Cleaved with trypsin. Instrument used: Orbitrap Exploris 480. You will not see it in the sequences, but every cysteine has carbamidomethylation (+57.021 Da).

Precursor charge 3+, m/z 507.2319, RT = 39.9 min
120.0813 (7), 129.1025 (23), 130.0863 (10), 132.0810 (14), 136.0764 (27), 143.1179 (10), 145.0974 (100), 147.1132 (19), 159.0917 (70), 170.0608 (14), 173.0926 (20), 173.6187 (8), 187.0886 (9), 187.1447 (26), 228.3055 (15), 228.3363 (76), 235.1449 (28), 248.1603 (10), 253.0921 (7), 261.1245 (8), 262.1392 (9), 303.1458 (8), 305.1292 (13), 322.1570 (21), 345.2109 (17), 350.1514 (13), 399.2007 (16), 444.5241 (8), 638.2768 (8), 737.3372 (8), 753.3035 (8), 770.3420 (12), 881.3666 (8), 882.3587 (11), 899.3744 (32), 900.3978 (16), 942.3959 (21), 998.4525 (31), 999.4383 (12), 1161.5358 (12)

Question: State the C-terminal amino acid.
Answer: K (lysine).

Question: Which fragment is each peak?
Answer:
147.1132 → y1
262.1392 → y2
399.2007 → y3
770.3420 → y6
899.3744 → y7
998.4525 → y8
1161.5358 → y9
173.0926 → b2
129.1025 → y1-18
130.0863 → y1-17
881.3666 → y7-18
882.3587 → y7-17
145.0974 → a2
253.0921 → internal HD
322.1570 → internal WY-28
350.1514 → internal WY
136.0764 → Y immonium
159.0917 → W immonium

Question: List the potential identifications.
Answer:
1. TAWYVENEQHDK - 0.99

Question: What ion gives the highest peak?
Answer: For m/z 145.0974, the assignment is a2: the first 2 residues (TA), charge 1+, minus CO.